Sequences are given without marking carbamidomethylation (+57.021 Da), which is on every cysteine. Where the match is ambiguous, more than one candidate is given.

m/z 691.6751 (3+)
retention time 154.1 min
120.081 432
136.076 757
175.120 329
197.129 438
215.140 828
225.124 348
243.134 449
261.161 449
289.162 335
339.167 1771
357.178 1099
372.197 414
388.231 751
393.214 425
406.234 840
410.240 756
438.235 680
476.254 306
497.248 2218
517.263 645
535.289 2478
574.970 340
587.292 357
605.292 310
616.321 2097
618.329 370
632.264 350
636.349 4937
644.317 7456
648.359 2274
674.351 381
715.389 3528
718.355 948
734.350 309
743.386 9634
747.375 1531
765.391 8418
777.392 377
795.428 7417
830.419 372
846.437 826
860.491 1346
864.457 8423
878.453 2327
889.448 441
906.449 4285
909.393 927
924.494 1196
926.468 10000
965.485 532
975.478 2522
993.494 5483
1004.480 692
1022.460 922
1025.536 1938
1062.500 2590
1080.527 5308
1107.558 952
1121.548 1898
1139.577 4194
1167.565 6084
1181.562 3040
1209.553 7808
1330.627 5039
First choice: REPNFVYSSEVETFVNR (99%)
Modifications: none; Monoisotopic mass: 2071.9963 Da; Error: +3.4 ppm; Share of listed intensity explained: 58%; Bonds covered: 10 of 16; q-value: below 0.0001; Neutral mass: 2072.003 Da; Order taken from the database: R1-N4, S8-E10, T13-F14
What each peak is: b6 743.39, y7 864.46, y6 765.39, b10 1209.55, b5 644.32, y10 1167.57, y11 1330.63, y5 636.35, b7 906.45, a6 715.39, a10 1181.56, b9-H2O 1062.50, b8-H2O 975.48, a7 878.45, b4 497.25, a5 616.32, y6-H2O 747.38, Y immonium 136.08, y3 388.23, F immonium 120.08, b6²⁺ 372.20, y2 289.16, y1 175.12

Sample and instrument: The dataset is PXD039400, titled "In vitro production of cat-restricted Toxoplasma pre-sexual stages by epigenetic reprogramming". The study's record names Homo sapiens and Toxoplasma gondii RH. Experimental condition: strain: RH AP2XII-1 mAID / AP2XI-2 mAID; material: infected human foreskin fibroblast cells; genotype: AP2XII-1 and AP2XI-2 conditional double knockdown (auxin-inducible degron); treatment: indole-3-acetic acid (AP2 depletion); time: 48 h; medium: DMEM with 10% fetal bovine serum. Digested with trypsin. The measurements were made on Q Exactive HF.